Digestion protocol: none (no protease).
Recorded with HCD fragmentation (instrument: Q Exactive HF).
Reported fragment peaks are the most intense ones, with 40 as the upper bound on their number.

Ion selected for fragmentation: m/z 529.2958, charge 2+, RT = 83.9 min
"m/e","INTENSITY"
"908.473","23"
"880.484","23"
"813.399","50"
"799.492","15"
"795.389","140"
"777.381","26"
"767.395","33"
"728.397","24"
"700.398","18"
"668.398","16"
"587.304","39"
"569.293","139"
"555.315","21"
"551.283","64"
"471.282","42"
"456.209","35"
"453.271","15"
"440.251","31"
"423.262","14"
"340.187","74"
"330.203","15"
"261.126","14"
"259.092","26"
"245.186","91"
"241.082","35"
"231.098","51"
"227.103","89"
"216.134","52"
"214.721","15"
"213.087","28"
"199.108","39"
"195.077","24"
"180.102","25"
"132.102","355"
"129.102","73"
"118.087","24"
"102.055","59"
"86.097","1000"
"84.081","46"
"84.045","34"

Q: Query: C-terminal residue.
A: The residue is leucine or isoleucine (L/I).

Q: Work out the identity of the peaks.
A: 132.102 y1 +L; 245.186 y2 +I; 471.282 y4 +PE; 799.492 y7 +SKL; 259.092 b2 +EE; 587.304 b5 +SKL; 813.399 b7 +PE; 453.271 y4-H2O; 241.082 b2-H2O; 456.209 b4-H2O; 569.293 b5-H2O; 795.389 b7-H2O; 908.473 b8-H2O; 102.055 a1; 231.098 a2; 199.108 internal PE-CO; 216.134 internal SK; 227.103 internal PE; 340.187 internal LPE; 84.045 immonium E-H2O; 84.081 immonium K-NH3; 86.097 immonium L/I

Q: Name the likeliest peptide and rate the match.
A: EESKLPEIL (prob. 99%)

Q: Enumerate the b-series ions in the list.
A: b2, b5 and b7.

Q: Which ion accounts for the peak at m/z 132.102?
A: m/z 132.102 is assigned as y1, that is, the last residue (L), charge 1+.